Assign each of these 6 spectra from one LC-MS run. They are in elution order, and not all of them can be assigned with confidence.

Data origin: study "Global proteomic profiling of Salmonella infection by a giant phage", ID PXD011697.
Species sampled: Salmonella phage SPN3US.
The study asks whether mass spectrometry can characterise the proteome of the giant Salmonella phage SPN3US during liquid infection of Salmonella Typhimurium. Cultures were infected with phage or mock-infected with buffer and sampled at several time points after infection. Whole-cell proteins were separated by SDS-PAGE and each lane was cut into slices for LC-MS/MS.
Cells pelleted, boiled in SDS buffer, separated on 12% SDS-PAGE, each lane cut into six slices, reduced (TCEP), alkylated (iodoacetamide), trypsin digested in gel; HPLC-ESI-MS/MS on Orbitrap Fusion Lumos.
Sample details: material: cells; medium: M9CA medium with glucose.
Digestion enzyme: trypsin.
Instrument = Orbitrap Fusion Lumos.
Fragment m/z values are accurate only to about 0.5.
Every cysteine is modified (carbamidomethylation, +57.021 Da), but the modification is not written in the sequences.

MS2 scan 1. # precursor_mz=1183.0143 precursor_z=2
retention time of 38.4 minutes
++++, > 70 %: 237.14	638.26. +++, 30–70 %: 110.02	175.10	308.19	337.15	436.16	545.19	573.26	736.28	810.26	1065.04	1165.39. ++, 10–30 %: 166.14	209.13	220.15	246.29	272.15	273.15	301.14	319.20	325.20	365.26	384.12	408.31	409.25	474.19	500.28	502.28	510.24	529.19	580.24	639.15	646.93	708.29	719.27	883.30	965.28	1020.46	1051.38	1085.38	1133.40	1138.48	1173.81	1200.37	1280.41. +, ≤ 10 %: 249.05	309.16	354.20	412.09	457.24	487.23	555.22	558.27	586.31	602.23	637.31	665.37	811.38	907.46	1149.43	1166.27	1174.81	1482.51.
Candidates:
1. VHAQHYFSDDNGSD(-18.01)GDKTYAR, 80%
2. VHAQHYFSDDNGS(-18.01)DGDKTYAR, 5%
Same sequence; the site is what is uncertain.
Fragment matches (first sequence):
ion	m/z
immonium H	110.02
y1	175.10
a2	209.13
b2	237.14
y2	246.29
b3	308.19
a4	408.31
b4	436.16
y4	510.24
a5	545.19
b5-18	555.22
b5	573.26
y5	638.26
y5 M+1	639.15
a6	708.29
b6-17	719.27
b6	736.28
y7	810.26
y7 M+1	811.38
b7	883.30
y8	907.46
y17^2	965.28
y10	1051.38
y19^2	1065.04
b9	1085.38
y20^2	1133.40
y11	1165.39
y11 M+1	1166.27
precursor-18^2	1173.81
b10	1200.37
y12	1280.41
y14	1482.51

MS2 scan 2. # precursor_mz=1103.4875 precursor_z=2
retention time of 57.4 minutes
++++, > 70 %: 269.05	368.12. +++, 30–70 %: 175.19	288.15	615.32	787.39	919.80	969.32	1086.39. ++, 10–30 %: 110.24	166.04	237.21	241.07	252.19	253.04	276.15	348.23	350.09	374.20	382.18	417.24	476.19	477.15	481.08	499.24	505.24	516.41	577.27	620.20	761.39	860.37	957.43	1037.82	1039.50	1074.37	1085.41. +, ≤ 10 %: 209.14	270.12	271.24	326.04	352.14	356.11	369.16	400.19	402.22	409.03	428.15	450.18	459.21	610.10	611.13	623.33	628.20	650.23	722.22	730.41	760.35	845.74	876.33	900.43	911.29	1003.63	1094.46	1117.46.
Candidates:
1. MHVHDENN(-17.03)ECGIGDVVEIR, 35%
2. MHVHDEN(-17.03)NECGIGDVVEIR, 35%
Same sequence; the site is what is uncertain.
Fragment matches (first sequence):
ion	m/z
y1	175.19
a2	241.07
b2	269.05
y2	288.15
b3-18	350.09
b3	368.12
b3 M+1	369.16
y3-17	400.19
y3	417.24
a4	477.15
y4-17	499.24
b4	505.24
y4	516.41
y5	615.32
b5	620.20
y6	730.41
y7	787.39
b15^2	845.74
y8	900.43
y16^2	919.80
y9	957.43
y17^2	969.32
precursor-18^2	1094.46
y10	1117.46

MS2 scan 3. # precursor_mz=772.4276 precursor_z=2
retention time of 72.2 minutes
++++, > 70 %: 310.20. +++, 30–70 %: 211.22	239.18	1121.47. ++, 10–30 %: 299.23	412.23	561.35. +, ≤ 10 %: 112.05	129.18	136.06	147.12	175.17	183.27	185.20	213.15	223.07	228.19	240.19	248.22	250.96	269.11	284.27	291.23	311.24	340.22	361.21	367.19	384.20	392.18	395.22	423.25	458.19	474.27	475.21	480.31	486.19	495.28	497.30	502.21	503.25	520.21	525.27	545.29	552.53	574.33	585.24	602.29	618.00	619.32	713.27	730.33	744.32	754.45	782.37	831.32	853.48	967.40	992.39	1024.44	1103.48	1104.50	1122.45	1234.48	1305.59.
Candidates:
1. (+26.02)-VLALPGNAYVQTGSK, 85%
Modifications: an acetaldehyde adduct on the N-terminus
Intensity explained: 72%
Cleavages seen: 11 of 14
Fragment matches:
ion	m/z
immonium Y	136.06
y1	147.12
a2	211.22
b2	239.18
y3	291.23
b3	310.20
y4	392.18
a4	395.22
b4	423.25
y5-17	503.25
y5 or b5	520.21
y11^2	561.35
y6-17	602.29
y6	619.32
b8-18	744.32
y7	782.37
y8	853.48
y9	967.40
y10	1024.44
y11-18	1103.48
y11-17	1104.50
y11	1121.47
y11 M+1	1122.45
y13	1305.59

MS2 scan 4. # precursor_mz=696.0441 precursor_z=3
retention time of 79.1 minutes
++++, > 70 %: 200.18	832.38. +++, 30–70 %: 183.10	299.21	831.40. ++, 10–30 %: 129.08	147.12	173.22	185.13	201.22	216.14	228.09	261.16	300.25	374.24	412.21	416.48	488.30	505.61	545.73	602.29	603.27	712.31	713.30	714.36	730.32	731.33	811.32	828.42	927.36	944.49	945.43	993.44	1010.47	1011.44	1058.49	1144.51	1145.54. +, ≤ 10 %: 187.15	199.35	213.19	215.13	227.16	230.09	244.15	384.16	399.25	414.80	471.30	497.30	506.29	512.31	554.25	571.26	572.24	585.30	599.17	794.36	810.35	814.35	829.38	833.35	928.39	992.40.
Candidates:
1. AQVINTNSLSLLTQN(+0.98)NLNK, 50%
2. AQVINTNSLSLLTQ(+0.98)NNLNK, 30%
3. AQVINTNSLSLLTQNN(+0.98)LNK, 20%
Same sequence; the site is what is uncertain.
Fragment matches (first sequence):
ion	m/z
y1-18	129.08
y1	147.12
b2-17	183.10
b2	200.18
y2-17	244.15
y2	261.16
b3	299.21
y3	374.24
b4	412.21
y4	488.30
b11^2	571.26
y5-18	585.30
y5	603.27
y6-18 or a7	713.30
y13^2	730.32
y6	731.33
b8-18	810.35
y7-18	814.35
b8	828.42
b8 M+1	829.38
y7	832.38
y7 M+1	833.35
y17^2	944.49
y8	945.43
y9	1058.49
y10	1145.54

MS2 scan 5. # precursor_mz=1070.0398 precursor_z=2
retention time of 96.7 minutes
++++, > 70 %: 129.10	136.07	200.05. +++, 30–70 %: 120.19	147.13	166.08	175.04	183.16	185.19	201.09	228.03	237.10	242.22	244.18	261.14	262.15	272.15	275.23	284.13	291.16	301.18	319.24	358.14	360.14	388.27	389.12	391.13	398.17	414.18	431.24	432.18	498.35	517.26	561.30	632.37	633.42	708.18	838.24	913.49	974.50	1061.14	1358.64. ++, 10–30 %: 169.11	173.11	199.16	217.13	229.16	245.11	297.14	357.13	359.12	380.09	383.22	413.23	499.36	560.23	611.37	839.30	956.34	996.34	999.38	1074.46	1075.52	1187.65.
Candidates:
1. NISTYAMHFTN(+0.98)LLDELKK, 85%
Modifications: deamidation on N11
Chemical formula: C96H151N23O30S
Intensity explained: 35%
Cleavages seen: 9 of 17
Fragment matches:
ion	m/z
immonium F	120.19
y1-18	129.10
immonium Y	136.07
y1	147.13
a2	200.05
b2	228.03
y2	275.23
b3-18	297.14
y3	388.27
b4-18	398.17
y4	517.26
b5-18	561.30
y10^2	611.37
y5	632.37
y16^2 or y8-17	956.34
precursor-18^2	1061.14
y9	1074.46
y11	1358.64

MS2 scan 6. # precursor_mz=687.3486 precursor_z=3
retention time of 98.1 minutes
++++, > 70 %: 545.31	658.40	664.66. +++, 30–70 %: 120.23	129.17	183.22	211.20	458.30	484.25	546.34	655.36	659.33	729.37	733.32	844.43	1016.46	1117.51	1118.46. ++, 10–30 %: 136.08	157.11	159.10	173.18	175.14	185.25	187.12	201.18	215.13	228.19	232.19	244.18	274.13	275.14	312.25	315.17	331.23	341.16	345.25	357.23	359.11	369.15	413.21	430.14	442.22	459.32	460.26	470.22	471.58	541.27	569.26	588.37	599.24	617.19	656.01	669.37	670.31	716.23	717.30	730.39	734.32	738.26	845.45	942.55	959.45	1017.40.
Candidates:
1. GVDNEAFPLTGDN(+0.98)ALSLLGR, 95%
Modifications: deamidation on N13
Chemical formula: C89H142N24O32
Intensity explained: 56%
Cleavages seen: 13 of 19
Fragment matches:
ion	m/z
immonium F	120.23
a2	129.17
b2	157.11
y3^2	173.18
y1	175.14
y2-17	215.13
y2	232.19
a3	244.18
y3	345.25
b4-17	369.15
y4	458.30
y5	545.31
y5 M+1	546.34
y6	658.40
y6 M+1	659.33
y13^2	664.66
b7-17	716.23
b7-17 M+1	717.30
y7	729.37
y7 M+1	730.39
b7	733.32
b7 M+1	734.32
y8	844.43
y8 M+1	845.45
y9	959.45
y10	1016.46
y10 M+1	1017.40
y11	1117.51